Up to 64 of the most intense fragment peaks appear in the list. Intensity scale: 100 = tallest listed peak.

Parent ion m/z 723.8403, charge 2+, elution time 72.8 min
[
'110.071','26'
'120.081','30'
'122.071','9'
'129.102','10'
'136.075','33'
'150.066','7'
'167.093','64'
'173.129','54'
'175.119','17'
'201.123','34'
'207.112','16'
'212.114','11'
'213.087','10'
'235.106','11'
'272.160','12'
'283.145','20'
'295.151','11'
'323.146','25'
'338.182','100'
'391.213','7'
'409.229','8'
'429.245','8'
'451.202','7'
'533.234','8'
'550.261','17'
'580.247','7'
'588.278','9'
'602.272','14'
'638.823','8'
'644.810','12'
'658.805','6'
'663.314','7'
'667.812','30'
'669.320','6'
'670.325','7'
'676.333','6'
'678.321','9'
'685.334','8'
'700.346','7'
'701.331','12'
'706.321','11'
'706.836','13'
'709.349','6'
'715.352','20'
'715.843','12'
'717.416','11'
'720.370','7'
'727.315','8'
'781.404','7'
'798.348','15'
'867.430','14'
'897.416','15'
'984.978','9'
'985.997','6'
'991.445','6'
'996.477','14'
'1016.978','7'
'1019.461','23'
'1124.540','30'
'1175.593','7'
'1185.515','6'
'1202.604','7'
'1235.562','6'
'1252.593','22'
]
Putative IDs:
1) (cam)-HQQEFAVPDYR (prob. 60%)
2) H(cam)QQEFAVPDYR (prob. 25%)
Positional isomers that this scan does not fully resolve.
Precursor neutral mass: 1445.666 Da
Fragment assignments (first sequence): y1 at 175.12, y2 at 338.18, y4 at 550.26, y6 at 720.37, y7 at 867.43, y8 at 996.48, y9 at 1124.54, y10 at 1252.59, b2 at 323.15, b3 at 451.20, b4 at 580.25, b5 at 727.32, b6 at 798.35, b7 at 897.42, y4-NH3 at 533.23, y10-NH3 at 1235.56, a1 at 167.09, a2 at 295.15, internal PD at 213.09, immonium H at 110.07, immonium F at 120.08, immonium Y at 136.08

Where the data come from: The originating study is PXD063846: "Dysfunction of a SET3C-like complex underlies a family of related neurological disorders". The sample analysed here came from Mus musculus. The sample: strain: Flp-In T-REx 293; material: cells; genotype: TBLR1 knockout; treatment: bait: wild-type TBLR1-mCherry. The protease here was trypsin. Acquired with HCD fragmentation.